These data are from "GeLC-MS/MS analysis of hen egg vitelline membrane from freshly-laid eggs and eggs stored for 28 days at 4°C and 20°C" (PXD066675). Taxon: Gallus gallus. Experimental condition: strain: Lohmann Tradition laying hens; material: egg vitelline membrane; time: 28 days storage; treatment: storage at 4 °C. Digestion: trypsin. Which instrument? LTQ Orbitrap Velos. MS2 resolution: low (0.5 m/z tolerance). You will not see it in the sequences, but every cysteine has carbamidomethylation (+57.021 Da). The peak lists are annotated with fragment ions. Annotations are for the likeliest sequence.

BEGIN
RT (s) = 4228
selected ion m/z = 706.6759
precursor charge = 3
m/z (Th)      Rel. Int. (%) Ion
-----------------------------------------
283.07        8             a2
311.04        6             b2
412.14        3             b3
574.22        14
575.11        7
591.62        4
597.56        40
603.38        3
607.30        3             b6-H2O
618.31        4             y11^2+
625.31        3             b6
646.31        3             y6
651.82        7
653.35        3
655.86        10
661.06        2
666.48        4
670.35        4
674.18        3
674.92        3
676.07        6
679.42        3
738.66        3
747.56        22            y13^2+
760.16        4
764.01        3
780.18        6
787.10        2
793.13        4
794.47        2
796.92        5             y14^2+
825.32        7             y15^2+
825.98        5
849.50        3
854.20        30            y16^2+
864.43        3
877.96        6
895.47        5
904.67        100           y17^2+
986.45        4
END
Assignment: FYTGGVEEVNFKTAAEEAR
Estimated probability: 99%
Molecular formula: C94H140N24O32
Cleavages seen: 7 of 18
Neutral mass: 2117.006 Da